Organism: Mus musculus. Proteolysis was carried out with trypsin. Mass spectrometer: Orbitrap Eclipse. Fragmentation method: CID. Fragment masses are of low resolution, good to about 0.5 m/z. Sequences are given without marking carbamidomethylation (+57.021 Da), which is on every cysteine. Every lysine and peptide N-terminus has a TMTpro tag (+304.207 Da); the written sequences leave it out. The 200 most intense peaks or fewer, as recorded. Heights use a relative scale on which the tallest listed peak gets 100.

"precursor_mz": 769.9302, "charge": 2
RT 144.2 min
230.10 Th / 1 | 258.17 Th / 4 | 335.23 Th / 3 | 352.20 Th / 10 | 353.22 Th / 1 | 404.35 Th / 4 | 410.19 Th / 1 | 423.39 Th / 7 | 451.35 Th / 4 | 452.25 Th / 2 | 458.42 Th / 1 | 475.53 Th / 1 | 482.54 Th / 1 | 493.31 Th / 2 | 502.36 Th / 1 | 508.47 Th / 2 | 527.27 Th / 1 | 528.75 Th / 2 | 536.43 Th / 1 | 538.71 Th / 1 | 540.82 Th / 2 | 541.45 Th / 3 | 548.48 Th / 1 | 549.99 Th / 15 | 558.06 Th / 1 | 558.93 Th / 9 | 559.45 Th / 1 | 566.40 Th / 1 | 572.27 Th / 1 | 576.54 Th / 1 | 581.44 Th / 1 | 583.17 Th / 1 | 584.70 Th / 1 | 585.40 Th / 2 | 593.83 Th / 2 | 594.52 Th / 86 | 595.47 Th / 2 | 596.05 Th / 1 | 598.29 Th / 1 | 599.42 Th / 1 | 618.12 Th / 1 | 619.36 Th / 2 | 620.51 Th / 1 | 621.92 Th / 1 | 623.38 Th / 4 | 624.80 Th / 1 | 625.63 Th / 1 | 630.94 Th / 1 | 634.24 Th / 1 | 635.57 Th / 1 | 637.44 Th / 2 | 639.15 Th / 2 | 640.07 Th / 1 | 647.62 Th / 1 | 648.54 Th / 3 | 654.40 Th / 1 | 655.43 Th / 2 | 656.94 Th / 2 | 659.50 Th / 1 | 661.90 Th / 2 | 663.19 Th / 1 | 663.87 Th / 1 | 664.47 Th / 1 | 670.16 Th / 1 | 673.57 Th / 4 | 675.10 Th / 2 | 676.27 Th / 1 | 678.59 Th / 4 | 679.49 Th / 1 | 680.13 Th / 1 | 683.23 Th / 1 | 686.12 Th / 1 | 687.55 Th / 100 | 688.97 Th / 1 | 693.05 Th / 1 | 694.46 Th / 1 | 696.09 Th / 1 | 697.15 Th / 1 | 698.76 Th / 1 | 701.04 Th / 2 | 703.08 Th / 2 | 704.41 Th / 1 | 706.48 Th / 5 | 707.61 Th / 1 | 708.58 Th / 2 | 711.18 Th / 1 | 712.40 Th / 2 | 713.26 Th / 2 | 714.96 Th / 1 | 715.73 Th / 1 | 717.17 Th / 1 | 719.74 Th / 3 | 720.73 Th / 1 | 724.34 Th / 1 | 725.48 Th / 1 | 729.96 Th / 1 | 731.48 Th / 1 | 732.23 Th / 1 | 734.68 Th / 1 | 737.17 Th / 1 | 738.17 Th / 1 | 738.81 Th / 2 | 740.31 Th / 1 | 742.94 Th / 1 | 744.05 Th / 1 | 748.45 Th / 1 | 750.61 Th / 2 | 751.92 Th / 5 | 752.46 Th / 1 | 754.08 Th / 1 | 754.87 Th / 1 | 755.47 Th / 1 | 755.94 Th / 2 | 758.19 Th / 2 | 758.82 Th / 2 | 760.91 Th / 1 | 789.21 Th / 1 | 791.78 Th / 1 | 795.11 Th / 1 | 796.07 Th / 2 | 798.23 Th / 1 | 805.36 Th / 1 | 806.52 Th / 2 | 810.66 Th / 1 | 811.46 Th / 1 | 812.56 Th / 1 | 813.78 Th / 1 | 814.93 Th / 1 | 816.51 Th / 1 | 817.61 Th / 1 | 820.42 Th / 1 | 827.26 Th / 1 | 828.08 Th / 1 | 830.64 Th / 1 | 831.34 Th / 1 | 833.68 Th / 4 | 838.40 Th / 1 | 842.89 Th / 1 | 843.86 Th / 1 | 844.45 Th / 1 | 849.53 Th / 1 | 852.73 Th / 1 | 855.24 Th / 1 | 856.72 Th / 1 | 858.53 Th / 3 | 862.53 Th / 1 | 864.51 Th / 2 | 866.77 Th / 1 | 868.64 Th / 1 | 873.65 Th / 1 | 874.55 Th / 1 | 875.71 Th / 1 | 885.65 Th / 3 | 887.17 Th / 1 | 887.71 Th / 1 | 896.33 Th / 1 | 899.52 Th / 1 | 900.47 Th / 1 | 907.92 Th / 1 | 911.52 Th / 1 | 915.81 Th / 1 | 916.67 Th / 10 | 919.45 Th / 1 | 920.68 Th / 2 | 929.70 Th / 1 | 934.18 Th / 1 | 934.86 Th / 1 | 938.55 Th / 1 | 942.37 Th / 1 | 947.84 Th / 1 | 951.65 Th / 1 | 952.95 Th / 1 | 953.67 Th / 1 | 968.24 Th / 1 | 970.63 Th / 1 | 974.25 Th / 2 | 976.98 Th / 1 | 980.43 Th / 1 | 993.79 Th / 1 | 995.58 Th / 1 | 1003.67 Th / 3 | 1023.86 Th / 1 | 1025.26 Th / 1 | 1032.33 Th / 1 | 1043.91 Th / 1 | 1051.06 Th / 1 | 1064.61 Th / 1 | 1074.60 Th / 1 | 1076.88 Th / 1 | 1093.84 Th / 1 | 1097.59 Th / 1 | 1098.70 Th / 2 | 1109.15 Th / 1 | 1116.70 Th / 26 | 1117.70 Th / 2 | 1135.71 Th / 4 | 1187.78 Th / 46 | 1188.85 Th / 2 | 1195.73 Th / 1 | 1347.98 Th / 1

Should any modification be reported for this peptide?
No, nothing to report.

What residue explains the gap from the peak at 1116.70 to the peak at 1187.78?
The gap equals 71.08 and corresponds to alanine (A), which has a residue mass of 71.04.

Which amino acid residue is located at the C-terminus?
Residue: phenylalanine (F).

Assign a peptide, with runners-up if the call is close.
1. VAGSSPISIAWF | 0.99

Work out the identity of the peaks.
1187.78: b10, 1116.70: b9, 916.67: b7, 352.20: y2, 423.39: y3, 706.48: b5, 404.35: b1, 1135.71: y11, 623.38: y5, 678.59: a5, 833.68: y7, 335.23: y2-NH3, 1003.67: b8, 619.36: b4, 1188.85: b10 isotope, 353.22: y2 isotope, 707.61: b5 isotope, 620.51: b4 isotope

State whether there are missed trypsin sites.
It has none.

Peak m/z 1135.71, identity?
Ion: y11. m/z: 1135.71. Corresponds to the last 11 residues (AGSSPISIAWF), charge 1+.

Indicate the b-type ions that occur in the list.
b1, b4, b5, b7, b8, b9 and b10.

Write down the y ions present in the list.
y2, y3, y5, y7 and y11.